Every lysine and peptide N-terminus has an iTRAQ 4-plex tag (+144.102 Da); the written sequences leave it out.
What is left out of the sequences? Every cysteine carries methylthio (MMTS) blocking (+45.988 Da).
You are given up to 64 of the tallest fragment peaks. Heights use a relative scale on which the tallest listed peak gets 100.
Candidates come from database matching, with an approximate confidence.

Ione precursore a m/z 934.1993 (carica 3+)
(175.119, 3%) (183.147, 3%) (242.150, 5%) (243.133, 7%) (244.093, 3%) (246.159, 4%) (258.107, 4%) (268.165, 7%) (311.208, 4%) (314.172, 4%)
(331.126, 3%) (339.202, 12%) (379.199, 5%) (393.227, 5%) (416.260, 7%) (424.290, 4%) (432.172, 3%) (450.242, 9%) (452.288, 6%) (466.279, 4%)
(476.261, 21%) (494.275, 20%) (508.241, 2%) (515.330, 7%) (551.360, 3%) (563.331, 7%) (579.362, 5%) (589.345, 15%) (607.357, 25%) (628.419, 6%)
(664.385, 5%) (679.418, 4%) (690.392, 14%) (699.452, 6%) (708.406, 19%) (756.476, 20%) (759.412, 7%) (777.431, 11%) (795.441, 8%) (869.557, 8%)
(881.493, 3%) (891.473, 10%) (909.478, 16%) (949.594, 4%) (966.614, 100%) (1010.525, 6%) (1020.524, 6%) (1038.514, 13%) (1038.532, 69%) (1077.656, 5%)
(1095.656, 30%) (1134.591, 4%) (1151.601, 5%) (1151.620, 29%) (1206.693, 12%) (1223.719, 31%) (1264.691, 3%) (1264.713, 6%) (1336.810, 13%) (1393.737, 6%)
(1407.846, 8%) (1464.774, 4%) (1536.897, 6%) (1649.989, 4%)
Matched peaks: [(175.119, "y1 +R"), (416.260, "y4 +GAI"), (515.330, "y5 +V"), (628.419, "y6 +I"), (699.452, "y7 +A"), (756.476, "y8 +G"), (869.557, "y9 +L"), (966.614, "y10 +P"), (1095.656, "y11 +E"), (1223.719, "y12 +Q"), (1336.810, "y13 +L"), (1407.846, "y14 +A"), (1536.897, "y15 +E"), (1649.989, "y16 +L"), (246.159, "b1 +T"), (393.227, "b2 +F"), (494.275, "b3 +T"), (607.357, "b4 +I"), (708.406, "b5 +T"), (795.441, "b6 +S"), (909.478, "b7 +N"), (1038.514, "b8 +E"), (1151.601, "b9 +I"), (1264.691, "b10 +L"), (1393.737, "b11 +E"), (1464.774, "b12 +A"), (949.594, "y10-NH3"), (1077.656, "y11-H2O"), (1206.693, "y12-NH3"), (476.261, "b3-H2O"), (589.345, "b4-H2O"), (690.392, "b5-H2O"), (777.431, "b6-H2O"), (891.473, "b7-H2O"), (1020.524, "b8-H2O"), (1134.591, "b9-NH3"), (466.279, "a3"), (579.362, "a4"), (881.493, "a7"), (1010.525, "a8"), (242.150, "internal LQ"), (243.133, "internal EI"), (244.093, "internal NE"), (258.107, "internal QE"), (268.165, "internal PLG"), (314.172, "internal LEA"), (331.126, "internal SNE"), (339.202, "internal PLGA"), (432.172, "internal TSNE"), (452.288, "internal PLGAI"), (551.360, "internal PLGAIV")]
First choice: TFTITSNEILEALQEPLGAIVGAIR (99%)
Mods: only the fixed ones
Precursor error: +9.2 ppm
Matched intensity: 78%
Cleavages seen: 22 of 24
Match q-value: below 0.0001
Source protein: Cell shape-determining protein MreB (mreB, A0A2W1KDQ0)
Protein positions: 249-273
Taxon: Acidithiobacillus ferrooxidans
Measured neutral mass: 2799.576 Da
Stretches of unproven order: G22-I24

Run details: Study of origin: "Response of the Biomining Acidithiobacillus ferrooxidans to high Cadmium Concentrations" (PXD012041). Source species: Acidithiobacillus ferrooxidans ATCC 53993. Sample conditions: strain: ATCC 53993; material: cells; itraq mix: control (114), adapted to 100 mM CdSO4 (115), 60 min shock in 75 mM CdSO4 (116). Digestion was done with trypsin. Data were collected on TripleTOF 5600.